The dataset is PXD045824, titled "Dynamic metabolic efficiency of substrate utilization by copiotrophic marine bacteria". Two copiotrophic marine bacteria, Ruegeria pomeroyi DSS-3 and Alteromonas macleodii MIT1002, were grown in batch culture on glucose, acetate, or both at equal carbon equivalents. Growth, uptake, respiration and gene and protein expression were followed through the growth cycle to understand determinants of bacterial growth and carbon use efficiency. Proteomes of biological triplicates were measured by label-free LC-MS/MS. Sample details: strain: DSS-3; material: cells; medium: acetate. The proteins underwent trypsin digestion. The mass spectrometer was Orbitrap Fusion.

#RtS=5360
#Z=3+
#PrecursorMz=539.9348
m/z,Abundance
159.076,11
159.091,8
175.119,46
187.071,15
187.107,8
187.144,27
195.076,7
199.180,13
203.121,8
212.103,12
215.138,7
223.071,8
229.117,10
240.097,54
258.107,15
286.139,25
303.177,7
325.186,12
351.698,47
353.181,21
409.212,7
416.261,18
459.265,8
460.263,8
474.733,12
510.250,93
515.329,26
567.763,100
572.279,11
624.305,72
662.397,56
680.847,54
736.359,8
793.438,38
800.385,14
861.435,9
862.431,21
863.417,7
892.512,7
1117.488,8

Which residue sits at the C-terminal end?
It is arginine (R).

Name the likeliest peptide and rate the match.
{"EQLLDAMDIERER": "99%"}

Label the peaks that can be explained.
175.119 is y1; 229.117 is LD internal; 240.097 is b2-H2O; 258.107 is b2; 351.698 is y5++; 353.181 is b3-H2O; 409.212 is y6++; 460.263 is y3; 474.733 is y7++; 510.250 is y8++; 567.763 is y9++; 572.279 is y4-NH3; 624.305 is y10++; 680.847 is y11++; 736.359 is y12-NH3++; 800.385 is y6-NH3; 1117.488 is y9-NH3
Probable co-eluting peptide: ADVMFVIQR (2+, m/z 539.79): 187.071 is b2; 286.139 is b3; 303.177 is y2; 416.261 is y3; 515.329 is y4; 662.397 is y5; 793.438 is y6; 892.512 is y7